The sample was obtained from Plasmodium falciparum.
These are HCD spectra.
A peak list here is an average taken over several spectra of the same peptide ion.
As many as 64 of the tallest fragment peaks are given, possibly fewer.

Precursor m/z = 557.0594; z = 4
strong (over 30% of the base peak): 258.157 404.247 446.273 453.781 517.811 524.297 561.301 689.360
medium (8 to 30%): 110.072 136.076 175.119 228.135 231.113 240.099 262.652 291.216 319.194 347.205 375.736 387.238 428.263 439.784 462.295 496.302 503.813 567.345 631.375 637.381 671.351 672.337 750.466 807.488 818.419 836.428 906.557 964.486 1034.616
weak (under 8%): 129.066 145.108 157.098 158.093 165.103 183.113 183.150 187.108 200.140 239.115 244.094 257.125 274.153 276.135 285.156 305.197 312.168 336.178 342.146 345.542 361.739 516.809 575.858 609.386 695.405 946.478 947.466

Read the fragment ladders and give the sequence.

The precursor is at m/z 557.0594, its charge is 4+, and its neutral mass is 2224.208 Da.

y series | from C-terminus | start H2O + H+ (19.018):
y1 175.119: +156.101 = R
y3 347.205: +172.086 = possibly A + T
y4 446.273: +99.068 = V
y5 561.301: +115.028 = D
y6 689.360: +128.059 = Q
y7 836.428: +147.068 = F
y8 964.486: +128.058 = Q
From the final y ion to the whole peptide (MH+): 1260.73 = residues left unassigned

b ladder from the N-terminus, baseline proton = 1.007:
b1 274.153: +273.146 = E with the terminal +144.10
b2 387.238: +113.085 = L/I
b3 524.297: +137.059 = H
b4 637.381: +113.084 = L/I
b5 750.466: +113.085 = L/I
b6 807.488: +57.022 = G
b7 906.557: +99.069 = V
b8 1034.616: +128.059 = Q

Between the cleavages of b 1034.616 and y 964.486, by the precursor mass: 227.12 = possibly A + R, or L/I + N, or Q + V

These steps get as far as (itraq4)-ELHLLGVQ<gap 227.12>QFQDV<gap 172.086>R, leaving the gaps open. L stands for leucine or isoleucine, which have the same mass.

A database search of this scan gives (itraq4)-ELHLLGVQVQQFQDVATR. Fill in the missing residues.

227.12 Da is VQ, whose residues add up to 227.127.
172.086 Da is AT, whose residues add up to 172.085.
Peptide mass: 2224.209 Da (calculated).

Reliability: high
Identified fragments: 517.811 b(8)++, 404.247 b(6)++, 258.157 y(2)-H2O, 524.297 b(3), 561.301 y(5), 453.781 b(7)++, 689.360 y(6), 446.273 y(4), 637.381 b(4), 836.428 y(7), 567.345 b(9)++, 347.205 y(3), 319.194 b(4)++, 906.557 b(7), 807.488 b(6), 750.466 b(5), 175.119 y(1), 428.263 y(4)-H2O, 375.736 b(5)++, 228.135 internal VQ, 964.486 y(8), 671.351 y(6)-H2O, 631.375 b(10)++, 672.337 y(6)-NH3, 262.652 b(3)++, 818.419 y(7)-H2O, 1034.616 b(8), 496.302 a(3), 387.238 b(2), 110.072 imm H, 285.156 internal GVQ, 947.466 y(8)-NH3, 274.153 b(1), 695.405 b(11)++, 145.108 whole tag, 276.135 internal QF, 946.478 y(8)-H2O, 257.125 internal QQ, 336.178 y(6)-H2O++, 165.103 y(3)-H2O++, 200.140 internal VQ-CO, 244.094 internal QD, 157.098 internal GV, 158.093 y(1)-NH3, 609.386 a(4)